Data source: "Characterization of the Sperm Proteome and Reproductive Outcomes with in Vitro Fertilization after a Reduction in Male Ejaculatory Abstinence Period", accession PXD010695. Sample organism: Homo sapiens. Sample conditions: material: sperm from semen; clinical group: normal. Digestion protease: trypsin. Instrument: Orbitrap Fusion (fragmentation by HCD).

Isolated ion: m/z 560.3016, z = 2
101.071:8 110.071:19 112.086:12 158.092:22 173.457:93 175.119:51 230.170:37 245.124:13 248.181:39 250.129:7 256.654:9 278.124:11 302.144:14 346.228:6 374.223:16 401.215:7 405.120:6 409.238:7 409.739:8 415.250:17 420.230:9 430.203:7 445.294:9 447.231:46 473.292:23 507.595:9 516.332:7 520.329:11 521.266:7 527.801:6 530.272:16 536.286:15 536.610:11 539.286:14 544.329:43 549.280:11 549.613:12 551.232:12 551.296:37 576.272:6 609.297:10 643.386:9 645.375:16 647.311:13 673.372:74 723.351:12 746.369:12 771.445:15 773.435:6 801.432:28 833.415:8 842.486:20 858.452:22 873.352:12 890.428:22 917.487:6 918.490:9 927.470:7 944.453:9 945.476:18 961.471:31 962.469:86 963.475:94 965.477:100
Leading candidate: [TMT6plex]-GSVAEQGSR
Probability: 99%
Lower-ranked matches: n/a
PTMs: a TMT 6/10/11-plex tag on the N-terminus
Explained intensity: 41%
Bonds covered: 8 of 8
From protein: EF-hand calcium-binding domain-containing protein 5 (EFCAB5, A4FU69)
Position in protein: 621-629
Order taken from the database: none
Labelled peaks: y1 = 175.119, y4 = 447.231, y5 = 576.272, y6 = 647.311, y8 = 833.415, b2 = 374.223, b3 = 473.292, b4 = 544.329, b5 = 673.372, b6 = 801.432, b7 = 858.452, b8 = 945.476, y1-NH3 = 158.092, y2-NH3 = 245.124, y3-NH3 = 302.144, y4-NH3 = 430.203, b8-H2O = 927.470, a2 = 346.228, a3 = 445.294, a4 = 516.332, a5 = 645.375, a6 = 773.435, a8 = 917.487, precursor-H2O 2+ = 551.296, Q immonium = 101.071, R-NH3 immonium = 112.086, intact tag = 230.170